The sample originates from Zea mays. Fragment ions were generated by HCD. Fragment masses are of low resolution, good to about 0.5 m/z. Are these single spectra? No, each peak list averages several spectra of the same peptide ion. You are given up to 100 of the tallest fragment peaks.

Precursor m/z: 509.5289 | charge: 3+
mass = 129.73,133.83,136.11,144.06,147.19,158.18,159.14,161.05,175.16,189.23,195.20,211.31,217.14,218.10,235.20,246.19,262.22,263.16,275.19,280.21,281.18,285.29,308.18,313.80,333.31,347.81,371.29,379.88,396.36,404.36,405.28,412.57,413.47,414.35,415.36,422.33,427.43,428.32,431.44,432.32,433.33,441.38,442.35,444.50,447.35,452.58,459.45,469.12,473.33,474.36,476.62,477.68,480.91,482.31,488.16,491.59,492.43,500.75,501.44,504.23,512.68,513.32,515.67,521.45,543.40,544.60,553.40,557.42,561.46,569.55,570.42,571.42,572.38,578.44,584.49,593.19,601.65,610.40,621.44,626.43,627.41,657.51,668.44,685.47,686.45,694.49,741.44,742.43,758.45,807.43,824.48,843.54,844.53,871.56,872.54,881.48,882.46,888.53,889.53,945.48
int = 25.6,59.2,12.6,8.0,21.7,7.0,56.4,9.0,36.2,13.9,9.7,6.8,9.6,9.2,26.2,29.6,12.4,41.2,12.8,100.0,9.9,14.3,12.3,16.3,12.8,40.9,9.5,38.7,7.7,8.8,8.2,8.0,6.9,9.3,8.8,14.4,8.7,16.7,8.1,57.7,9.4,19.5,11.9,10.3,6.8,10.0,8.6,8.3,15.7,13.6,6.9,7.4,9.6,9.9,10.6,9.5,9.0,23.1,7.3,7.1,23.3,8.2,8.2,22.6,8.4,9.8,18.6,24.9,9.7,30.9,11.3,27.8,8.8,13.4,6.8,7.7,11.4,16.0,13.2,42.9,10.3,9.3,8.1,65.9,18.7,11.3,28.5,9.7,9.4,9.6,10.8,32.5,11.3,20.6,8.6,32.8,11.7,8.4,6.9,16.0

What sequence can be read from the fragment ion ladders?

The precursor has m/z 509.5289 and charge 3+, which gives a neutral mass of 1525.565 Da.

y ions in order from the C-terminus, measured from water plus a proton (19.018):
y1 175.16: +156.14 = R
y2 246.19: +71.03 = A
y3 432.32: +186.13 = W
y4 569.55: +137.23 = H
y5 626.43: +56.88 = G
y6 741.44: +115.01 = D
y7 888.53: +147.09 = possibly F, or M(+15.99)
y8 945.48: +56.95 = G
Last y ion to MH+: 581.09 = a stretch that the mass alone does not identify

That gives [gap 581.09]G[gap 147.09]DGHWAR; these steps do not settle the rest.

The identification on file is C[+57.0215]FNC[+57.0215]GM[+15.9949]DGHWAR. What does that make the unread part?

C[+57.0215]FNC[+57.0215] accounts for the 581.09 gap (calc. 581.173).
M[+15.9949] accounts for the 147.09 gap (calc. 147.035).
The whole peptide comes to 1525.565 Da, against 1525.565 measured.

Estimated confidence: almost certain
Fragment matches:
ion	m/z
y1-17	158.18
imm(W)	159.14
y1	175.16
y2	246.19
a2	280.21
b2	308.18
y6^2	371.29
y3-18	414.35
y3	432.32
y3 iso1	433.33
y8^2	473.33
y9^2	553.40
y4	569.55
y4 iso1	570.42
y10^2	610.40
y5	626.43
y5 iso1	627.41
y6	741.44
y6 iso1	742.43
y7	888.53
y8	945.48